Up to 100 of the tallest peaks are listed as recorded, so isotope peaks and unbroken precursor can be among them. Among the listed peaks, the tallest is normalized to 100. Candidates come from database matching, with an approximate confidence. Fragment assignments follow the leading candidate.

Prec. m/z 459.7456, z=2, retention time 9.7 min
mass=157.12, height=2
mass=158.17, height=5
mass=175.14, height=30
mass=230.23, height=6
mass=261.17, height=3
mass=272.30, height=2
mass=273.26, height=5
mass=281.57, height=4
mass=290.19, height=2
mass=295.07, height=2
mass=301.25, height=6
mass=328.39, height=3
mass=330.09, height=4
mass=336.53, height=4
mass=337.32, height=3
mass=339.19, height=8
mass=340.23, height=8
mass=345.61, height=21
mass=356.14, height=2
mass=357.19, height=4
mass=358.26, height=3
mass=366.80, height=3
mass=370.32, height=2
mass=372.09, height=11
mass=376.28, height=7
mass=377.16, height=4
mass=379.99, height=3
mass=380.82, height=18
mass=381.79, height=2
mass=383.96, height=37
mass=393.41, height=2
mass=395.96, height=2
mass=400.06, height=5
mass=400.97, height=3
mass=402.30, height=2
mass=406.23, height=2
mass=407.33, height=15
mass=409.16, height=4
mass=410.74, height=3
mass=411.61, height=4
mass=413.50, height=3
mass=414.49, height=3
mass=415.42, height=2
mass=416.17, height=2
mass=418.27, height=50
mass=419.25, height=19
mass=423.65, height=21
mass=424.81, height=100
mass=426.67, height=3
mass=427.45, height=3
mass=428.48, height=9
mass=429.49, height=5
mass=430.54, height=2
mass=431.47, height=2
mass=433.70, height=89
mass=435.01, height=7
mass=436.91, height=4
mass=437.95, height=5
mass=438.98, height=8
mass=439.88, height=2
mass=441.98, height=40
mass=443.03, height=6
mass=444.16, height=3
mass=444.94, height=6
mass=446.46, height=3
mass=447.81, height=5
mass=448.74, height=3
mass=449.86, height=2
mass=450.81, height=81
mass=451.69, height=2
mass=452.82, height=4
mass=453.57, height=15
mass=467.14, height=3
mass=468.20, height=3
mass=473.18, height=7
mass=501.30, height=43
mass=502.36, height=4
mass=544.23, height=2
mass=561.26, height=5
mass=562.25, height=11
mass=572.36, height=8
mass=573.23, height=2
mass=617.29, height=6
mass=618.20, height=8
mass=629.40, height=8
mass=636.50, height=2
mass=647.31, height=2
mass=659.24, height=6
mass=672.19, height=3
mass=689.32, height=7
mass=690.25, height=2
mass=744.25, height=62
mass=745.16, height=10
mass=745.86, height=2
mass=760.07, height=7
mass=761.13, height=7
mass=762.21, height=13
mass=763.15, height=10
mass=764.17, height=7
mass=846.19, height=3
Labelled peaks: y1 = 175.14, y2 = 290.19, y4 = 418.27, b1 = 301.25, b3 = 501.30, b4 = 572.36, b5 = 629.40, b6 = 744.25, a1 = 273.26, precursor-18(2+) = 450.81, y4 13C = 419.25, b3 13C = 502.36, b4 13C = 573.23, b6 13C = 745.16
Top hit: [+229.1629]-AAEAGDR, highly likely
Precursor error: -0.3 ppm
Bonds covered: 5 of 6
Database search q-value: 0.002
Protein match: Eukaryotic elongation factor 2 kinase (Eef2k, O08796)
Protein positions: 603-609
Protein's organism: Mus musculus
Measured neutral mass: 917.477 Da
Order not shown by the fragments: A2-E3

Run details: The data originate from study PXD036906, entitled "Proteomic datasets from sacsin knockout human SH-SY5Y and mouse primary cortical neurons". The sample was prepared from Mus musculus. Proteins were subjected to digestion with trypsin. Fragmented using CID. Fragments were measured at unit resolution, so match them within 0.5 m/z.